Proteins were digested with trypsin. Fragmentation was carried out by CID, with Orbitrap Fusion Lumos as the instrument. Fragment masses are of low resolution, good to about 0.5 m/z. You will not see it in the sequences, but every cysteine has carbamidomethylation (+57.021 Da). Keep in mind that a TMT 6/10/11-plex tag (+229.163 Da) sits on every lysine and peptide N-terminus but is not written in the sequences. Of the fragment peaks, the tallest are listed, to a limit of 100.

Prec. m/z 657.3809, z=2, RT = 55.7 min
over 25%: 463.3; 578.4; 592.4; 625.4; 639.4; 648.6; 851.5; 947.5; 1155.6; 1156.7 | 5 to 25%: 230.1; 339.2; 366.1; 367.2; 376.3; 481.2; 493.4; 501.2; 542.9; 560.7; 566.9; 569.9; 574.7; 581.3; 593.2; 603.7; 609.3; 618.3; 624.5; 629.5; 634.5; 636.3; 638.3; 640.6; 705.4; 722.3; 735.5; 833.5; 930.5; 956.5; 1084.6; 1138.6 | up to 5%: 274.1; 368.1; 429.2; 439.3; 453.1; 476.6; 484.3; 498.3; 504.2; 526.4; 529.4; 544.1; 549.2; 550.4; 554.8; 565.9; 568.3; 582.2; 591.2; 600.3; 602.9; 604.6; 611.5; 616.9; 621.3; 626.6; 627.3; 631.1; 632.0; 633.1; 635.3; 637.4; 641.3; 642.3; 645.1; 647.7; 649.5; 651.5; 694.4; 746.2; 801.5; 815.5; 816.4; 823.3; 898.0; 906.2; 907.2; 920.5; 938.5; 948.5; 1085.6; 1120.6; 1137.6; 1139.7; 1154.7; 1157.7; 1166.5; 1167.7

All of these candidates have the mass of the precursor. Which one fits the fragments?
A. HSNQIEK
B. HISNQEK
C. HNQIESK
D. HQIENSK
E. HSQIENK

Select C (HNQIESK). Ion types: b and y; matched: 7 for A, 6 for B, 12 for C, 6 for D and 5 for E.

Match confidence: 99%
Fragment annotation: a(1) at 339.2 | b(1) at 367.2 | b(1) isotope at 368.1 | y(1) at 376.3 | y(2) at 463.3 | b(2) at 481.2 | a(3) at 581.3 | y(3) at 592.4 | y(3) isotope at 593.2 | b(3) at 609.3 | p-H2O^2 at 648.6 | y(4) at 705.4 | b(4) at 722.3 | y(5)-H2O at 815.5 | y(5) at 833.5 | b(5) at 851.5 | b(6)-H2O at 920.5 | b(6) at 938.5 | y(6) at 947.5 | y(6) isotope at 948.5